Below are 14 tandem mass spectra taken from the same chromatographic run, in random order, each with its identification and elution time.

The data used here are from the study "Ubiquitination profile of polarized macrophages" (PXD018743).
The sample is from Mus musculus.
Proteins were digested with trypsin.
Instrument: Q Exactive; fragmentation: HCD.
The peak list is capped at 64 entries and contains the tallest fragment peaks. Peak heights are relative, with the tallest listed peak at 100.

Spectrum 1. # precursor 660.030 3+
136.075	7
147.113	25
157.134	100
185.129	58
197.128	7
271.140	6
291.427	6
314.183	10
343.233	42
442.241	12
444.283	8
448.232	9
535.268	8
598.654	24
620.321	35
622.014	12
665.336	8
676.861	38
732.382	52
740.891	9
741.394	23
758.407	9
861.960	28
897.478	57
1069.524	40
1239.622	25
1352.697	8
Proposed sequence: AIAK[GG]QLGISSHENATPVK
Probability: 99%
Fragment matches:
147.11	y1
157.13	a2
185.13	b2
197.13	int PV
314.18	int AK[GG]
343.23	y3
442.24	int AK[GG]Q
444.28	y4
448.23	y8^2+
535.27	y10^2+
598.65	y16^3+
620.32	y12^2+
676.86	y13^2+
732.38	b13^2+
740.89	y14^2+
758.41	y7
861.96	y15^2+
897.48	y16^2+
1069.52	y10
1239.62	y12
tR = 36.5 min

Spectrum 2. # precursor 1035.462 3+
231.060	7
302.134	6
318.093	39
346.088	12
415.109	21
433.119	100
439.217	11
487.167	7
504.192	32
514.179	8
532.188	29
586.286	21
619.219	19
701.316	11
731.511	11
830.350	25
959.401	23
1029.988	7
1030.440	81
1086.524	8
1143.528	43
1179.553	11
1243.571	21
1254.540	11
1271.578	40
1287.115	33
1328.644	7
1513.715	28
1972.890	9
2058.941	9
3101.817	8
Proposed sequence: SDDDVSGAGELSSEELK[GG]QIAEEDFYEK
Probability: 99%
Fragment matches:
231.06	int DD
302.13	int DVS
318.09	b3
346.09	int DDD
415.11	b4-18
433.12	b4
439.22	y3
504.19	a5
514.18	b5-18
532.19	b5
586.29	y4
619.22	b6
701.32	y5
830.35	y6
959.40	y7
1029.99	y16^2+
1030.44	y8
1086.52	y17^2+
1143.53	y9
1179.55	y19^2+
1243.57	y21^2+
1254.54	y10-17
1271.58	y10
1287.12	y22^2+
1513.72	y11
2058.94	y16
tR = 73.1 min

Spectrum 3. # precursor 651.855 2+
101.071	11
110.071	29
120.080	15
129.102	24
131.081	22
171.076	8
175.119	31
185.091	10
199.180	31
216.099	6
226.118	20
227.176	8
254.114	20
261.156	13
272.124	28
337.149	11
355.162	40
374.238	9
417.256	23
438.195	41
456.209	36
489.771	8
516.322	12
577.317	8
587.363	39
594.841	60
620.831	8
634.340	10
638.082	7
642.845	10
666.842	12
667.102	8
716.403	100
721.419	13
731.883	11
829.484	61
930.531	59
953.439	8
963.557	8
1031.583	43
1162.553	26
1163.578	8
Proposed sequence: [Acetyl]-AGTTTIEAVK[GG]R
Probability: 99%
Fragment matches:
171.08	b2
175.12	y1
254.11	b3-18
272.12	b3
355.16	b4-18
417.26	y2
456.21	b5-18
516.32	y3
587.36	y4
642.85	p-18^2+
716.40	y5
829.48	y6
930.53	y7
1031.58	y8
tR = 40.5 min

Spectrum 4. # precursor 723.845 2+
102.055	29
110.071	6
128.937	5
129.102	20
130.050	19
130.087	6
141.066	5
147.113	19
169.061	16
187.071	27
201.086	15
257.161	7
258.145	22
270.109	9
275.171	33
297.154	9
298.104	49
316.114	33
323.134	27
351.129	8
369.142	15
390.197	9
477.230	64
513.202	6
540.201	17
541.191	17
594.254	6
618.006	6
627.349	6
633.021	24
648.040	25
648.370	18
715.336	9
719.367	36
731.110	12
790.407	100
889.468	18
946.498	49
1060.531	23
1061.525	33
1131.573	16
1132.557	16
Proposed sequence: EGEANGVAK[GG]SDQK
Probability: 99%
Fragment matches:
102.06	a1
129.10	y1-18
130.09	y1-17
147.11	y1
169.06	b2-18
187.07	b2
201.09	int EA
257.16	y2-18
258.15	y2-17
275.17	y2
298.10	b3-18
316.11	b3
369.14	b4-18
390.20	y3
477.23	y4
540.20	b6-18
541.19	b6-17
715.34	p-17^2+
719.37	y5
790.41	y6
889.47	y7
946.50	y8
1060.53	y9
1131.57	y10
tR = 17.1 min

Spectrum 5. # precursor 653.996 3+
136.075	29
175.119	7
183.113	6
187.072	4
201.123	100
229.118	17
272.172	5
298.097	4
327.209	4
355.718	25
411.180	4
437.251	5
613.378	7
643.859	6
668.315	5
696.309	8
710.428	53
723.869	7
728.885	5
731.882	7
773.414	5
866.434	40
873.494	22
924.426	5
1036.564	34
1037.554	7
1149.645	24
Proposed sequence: DLGEVC[Carbamidomethyl]HLYYPK[GG]VPR
Probability: 99%
Fragment matches:
136.08	imm Y
175.12	y1
187.07	int GE
201.12	a2
229.12	b2
272.17	y2
298.10	int C[Carbamidomethyl]H
355.72	y5^2+
411.18	int C[Carbamidomethyl]HL
437.25	y6^2+
613.38	y4
643.86	y9^2+
710.43	y5
723.87	y10^2+
866.43	y13^2+
873.49	y6
924.43	b8
1036.56	y7
1149.65	y8
tR = 54.7 min

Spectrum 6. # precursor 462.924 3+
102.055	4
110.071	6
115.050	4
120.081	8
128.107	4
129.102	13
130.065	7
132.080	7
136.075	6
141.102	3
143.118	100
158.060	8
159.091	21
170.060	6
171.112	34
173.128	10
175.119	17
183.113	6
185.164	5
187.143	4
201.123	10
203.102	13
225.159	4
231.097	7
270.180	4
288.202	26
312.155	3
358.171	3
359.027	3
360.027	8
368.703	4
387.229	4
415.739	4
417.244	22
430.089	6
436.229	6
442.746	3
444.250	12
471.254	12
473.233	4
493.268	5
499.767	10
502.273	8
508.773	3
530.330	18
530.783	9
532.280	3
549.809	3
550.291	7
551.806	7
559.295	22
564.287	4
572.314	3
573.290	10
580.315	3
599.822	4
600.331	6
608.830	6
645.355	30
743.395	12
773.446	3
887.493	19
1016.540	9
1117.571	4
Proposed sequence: GLVTEK[GG]DLELR
Probability: 99%
Fragment matches:
102.06	imm E
143.12	a2
171.11	b2
173.13	int VT-28
175.12	y1
183.11	int VT-18
201.12	int VT
203.10	int TE-28
231.10	int TE
270.18	b3
288.20	y2
358.17	int K[GG]D
417.24	y3
444.25	y6^2+
471.25	int K[GG]DL
473.23	int TEK[GG]
499.77	y7-18^2+
508.77	y7^2+
530.33	y4
559.30	y8^2+
599.82	y9-18^2+
608.83	y9^2+
645.36	y5
887.49	y6
1016.54	y7
tR = 49.6 min

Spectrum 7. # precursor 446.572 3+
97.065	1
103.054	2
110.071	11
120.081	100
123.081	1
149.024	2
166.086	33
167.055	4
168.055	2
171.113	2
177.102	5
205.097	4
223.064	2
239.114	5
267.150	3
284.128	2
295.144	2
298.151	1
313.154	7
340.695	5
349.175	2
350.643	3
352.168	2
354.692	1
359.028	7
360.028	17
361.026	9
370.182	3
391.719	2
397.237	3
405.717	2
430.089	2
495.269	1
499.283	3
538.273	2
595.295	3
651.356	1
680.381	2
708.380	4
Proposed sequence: HTGGK[GG]ILGFFF
Probability: 99%
Fragment matches:
110.07	imm H
120.08	imm F
166.09	y1
171.11	int LG
177.10	int GF-28
205.10	int GF
239.11	b2
295.14	y2-18
298.15	b5^2+
313.15	y2
352.17	int GFF
354.69	b6^2+
595.30	b5
680.38	a6
708.38	b6
tR = 76.9 min

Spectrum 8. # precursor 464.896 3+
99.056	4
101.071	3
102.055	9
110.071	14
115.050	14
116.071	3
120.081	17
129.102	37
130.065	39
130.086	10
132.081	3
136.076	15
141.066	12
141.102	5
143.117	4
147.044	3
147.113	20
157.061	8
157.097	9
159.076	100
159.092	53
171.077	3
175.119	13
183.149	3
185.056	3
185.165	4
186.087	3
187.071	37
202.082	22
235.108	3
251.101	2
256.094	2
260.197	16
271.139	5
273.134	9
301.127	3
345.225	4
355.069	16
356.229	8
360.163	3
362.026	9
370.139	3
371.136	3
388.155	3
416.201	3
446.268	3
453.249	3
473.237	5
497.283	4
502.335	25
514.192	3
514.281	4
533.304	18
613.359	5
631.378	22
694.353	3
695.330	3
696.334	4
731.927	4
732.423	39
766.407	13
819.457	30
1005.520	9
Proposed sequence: DASNWSTEK[GG]LK
Probability: 99%
Fragment matches:
102.06	imm E
129.10	y1-18
130.09	y1-17
147.11	y1
159.08	a2
159.09	imm W
187.07	b2
202.08	int SN
256.09	b3-18
260.20	y2
273.13	int NW-28
301.13	int NW
356.23	int K[GG]L
370.14	b4-18
473.24	int TEK[GG]
502.34	y3
631.38	y4
732.42	y5
819.46	y6
tR = 39.3 min

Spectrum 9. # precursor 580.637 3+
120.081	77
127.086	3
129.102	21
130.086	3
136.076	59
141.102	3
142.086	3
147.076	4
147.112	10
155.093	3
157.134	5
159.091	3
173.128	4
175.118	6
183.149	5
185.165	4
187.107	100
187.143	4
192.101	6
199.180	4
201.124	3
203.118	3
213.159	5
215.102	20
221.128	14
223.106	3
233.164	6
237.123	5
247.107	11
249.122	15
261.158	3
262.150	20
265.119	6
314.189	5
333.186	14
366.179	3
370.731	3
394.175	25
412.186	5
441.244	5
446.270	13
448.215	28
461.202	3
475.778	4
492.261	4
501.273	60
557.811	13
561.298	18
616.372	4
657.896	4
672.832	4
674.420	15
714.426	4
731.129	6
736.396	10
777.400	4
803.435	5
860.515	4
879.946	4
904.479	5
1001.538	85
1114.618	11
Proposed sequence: DVYTFLPTK[GG]LGESR
Probability: 99%
Fragment matches:
120.08	imm F
136.08	imm Y
175.12	y1
187.11	a2
215.10	b2
221.13	int TF-28
233.16	int FL-28
237.12	int YT-28
247.11	int YT-18
249.12	int TF
261.16	int FL
262.15	y2
265.12	int YT
394.18	int YTF-18
412.19	int YTF
441.24	int PTK[GG]
448.22	y4
461.20	b4-18
492.26	y8-18^2+
501.27	y8^2+
557.81	y9^2+
561.30	y5
803.44	y6
904.48	y7
1001.54	y8
1114.62	y9
tR = 65.0 min

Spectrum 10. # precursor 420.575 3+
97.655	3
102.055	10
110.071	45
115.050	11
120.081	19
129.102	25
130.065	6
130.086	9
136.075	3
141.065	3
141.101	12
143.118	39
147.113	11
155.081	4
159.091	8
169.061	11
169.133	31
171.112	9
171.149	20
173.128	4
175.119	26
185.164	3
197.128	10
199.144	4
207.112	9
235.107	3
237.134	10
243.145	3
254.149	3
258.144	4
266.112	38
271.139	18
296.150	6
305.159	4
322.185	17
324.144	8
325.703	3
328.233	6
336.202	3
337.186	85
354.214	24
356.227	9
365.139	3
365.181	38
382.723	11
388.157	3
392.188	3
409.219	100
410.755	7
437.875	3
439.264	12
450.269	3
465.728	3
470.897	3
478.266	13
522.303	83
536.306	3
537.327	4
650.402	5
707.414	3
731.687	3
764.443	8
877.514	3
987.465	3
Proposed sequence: EGPVLK[GG]ISFR
Probability: 99%
Fragment matches:
102.06	a1
120.08	imm F
155.08	int GP
169.06	b2-18
169.13	int PV-28
175.12	y1
197.13	int PV
207.11	int SF-28
235.11	int SF
254.15	int GPV
266.11	b3-18
305.16	y2-17
322.19	y2
328.23	int LK[GG]-28
356.23	int LK[GG]
365.18	b4-18
382.72	y5^2+
392.19	y3-17
409.22	y3
439.26	y6^2+
478.27	b5-18
522.30	y4
537.33	y8^2+
764.44	y5
877.51	y6
tR = 55.1 min

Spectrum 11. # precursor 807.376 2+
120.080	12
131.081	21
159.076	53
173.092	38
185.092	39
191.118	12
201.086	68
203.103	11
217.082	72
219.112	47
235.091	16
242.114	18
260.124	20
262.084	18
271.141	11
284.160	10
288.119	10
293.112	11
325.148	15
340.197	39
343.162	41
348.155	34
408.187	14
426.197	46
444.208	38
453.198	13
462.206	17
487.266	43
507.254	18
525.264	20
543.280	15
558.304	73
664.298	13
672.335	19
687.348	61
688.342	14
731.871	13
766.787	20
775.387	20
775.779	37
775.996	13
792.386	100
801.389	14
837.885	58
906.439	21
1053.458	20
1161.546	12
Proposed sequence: SATTTVM[Oxidation]NPK[GG]FAES
Probability: 99%
Fragment matches:
120.08	imm F
131.08	a2
159.08	b2
217.08	y2-18
235.09	y2
242.11	b3-18
260.12	b3
288.12	y3-18
343.16	b4-18
348.16	int FAE
444.21	b5-18
453.20	y4
487.27	int PK[GG]F
543.28	b6-18
558.30	int PK[GG]FA
687.35	int PK[GG]FAE
792.39	y6
906.44	y7
1053.46	y8
1161.55	b10
tR = 37.8 min

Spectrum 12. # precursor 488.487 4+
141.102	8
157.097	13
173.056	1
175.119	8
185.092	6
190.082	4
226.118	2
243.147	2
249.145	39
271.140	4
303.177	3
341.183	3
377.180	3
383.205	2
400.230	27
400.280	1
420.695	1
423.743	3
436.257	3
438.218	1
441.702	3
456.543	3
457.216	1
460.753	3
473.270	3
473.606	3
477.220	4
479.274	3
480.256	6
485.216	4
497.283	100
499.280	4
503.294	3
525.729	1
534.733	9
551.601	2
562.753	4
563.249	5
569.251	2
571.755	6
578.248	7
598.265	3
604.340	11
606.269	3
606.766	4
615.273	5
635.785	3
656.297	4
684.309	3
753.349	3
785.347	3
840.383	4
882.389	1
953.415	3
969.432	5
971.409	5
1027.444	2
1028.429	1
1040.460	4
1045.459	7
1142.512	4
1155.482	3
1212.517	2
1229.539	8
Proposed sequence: SPGTRPEDEADGK[GG]PPQR
Probability: 99%
Fragment matches:
157.10	a2
173.06	int DG
175.12	y1
185.09	b2
226.12	int PQ
249.15	y4^2+
303.18	y2
383.21	y3-17
400.23	y3
420.70	b8^2+
479.27	y4-18
480.26	y4-17
485.22	b9^2+
497.28	y4
578.25	b11^2+
840.38	b8
969.43	b9
1040.46	b10
1155.48	b11
1212.52	b12
tR = 21.3 min

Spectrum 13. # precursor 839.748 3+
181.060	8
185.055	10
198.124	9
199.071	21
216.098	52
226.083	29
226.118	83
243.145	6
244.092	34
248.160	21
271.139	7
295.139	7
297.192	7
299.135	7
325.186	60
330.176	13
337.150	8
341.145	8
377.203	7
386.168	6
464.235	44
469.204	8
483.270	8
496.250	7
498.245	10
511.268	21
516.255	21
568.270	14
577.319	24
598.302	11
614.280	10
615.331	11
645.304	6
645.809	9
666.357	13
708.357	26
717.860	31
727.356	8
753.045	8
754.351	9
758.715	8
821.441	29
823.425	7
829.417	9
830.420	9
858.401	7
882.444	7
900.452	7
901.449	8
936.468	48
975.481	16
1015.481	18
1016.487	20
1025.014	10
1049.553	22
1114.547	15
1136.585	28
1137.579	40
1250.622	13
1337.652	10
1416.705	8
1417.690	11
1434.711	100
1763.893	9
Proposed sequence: NEPQVWSK[GG]PSNSLDLMISETK
Probability: 99%
Fragment matches:
198.12	int PQ-28
216.10	a2
226.08	b2-18
226.12	int PQ
244.09	b2
248.16	y2
299.14	int PSN
325.19	int PQV
330.18	int SK[GG]
341.15	b3
377.20	y3
386.17	int PSNS
464.24	y4
469.20	b4
498.25	int WSK[GG]-18
511.27	int PQVW
516.26	int WSK[GG]
568.27	b5
577.32	y5
614.28	int PSNSLD
708.36	y6
717.86	y13^2+
754.35	b6
758.72	y19^3+
821.44	y7
830.42	y14-17^2+
882.44	y15^2+
936.47	y8
975.48	y16^2+
1025.01	y17^2+
1049.55	y9
1136.59	y10
1137.58	y19^2+
1250.62	y11
1337.65	y12
1416.71	y13-18
1417.69	y13-17
1434.71	y13
1763.89	y15
tR = 66.6 min

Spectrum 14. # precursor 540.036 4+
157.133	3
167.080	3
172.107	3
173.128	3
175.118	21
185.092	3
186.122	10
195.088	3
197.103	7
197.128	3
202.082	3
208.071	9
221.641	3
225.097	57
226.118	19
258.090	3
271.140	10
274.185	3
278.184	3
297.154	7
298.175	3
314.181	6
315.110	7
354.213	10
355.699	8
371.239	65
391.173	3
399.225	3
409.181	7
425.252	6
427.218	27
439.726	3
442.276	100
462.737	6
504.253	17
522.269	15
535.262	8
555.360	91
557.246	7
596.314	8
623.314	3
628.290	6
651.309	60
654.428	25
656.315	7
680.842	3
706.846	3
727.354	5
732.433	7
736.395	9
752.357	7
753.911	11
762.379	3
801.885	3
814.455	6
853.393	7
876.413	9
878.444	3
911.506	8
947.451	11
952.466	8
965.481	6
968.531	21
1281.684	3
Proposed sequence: SHPSLEPQAK[GG]GPC[Carbamidomethyl]VIAPVR
Probability: 99%
Fragment matches:
167.08	int PS-18
175.12	y1
185.09	int PS
186.12	y3^2+
197.10	a2
197.13	int PV
221.64	y4^2+
225.10	b2
226.12	int PQ
258.09	int PC[Carbamidomethyl]
274.19	y2
278.18	y5^2+
297.15	int PQA
298.18	int PSL
314.18	int AK[GG]
315.11	int GPC[Carbamidomethyl]
354.21	y3-17
371.24	y3
391.17	b4-18
399.23	y7-17^2+
409.18	b4
425.25	y4-17
427.22	int PSLE
442.28	y4
504.25	b5-18
522.27	b5
555.36	y5
557.25	int K[GG]GPC[Carbamidomethyl]
596.31	int PQAK[GG]G
623.31	a6
651.31	b6
654.43	y6
752.36	b13^2+
753.91	y13^2+
801.89	b14^2+
814.46	y7
876.41	b8
911.51	y8
947.45	b9
968.53	y9
tR = 41.9 min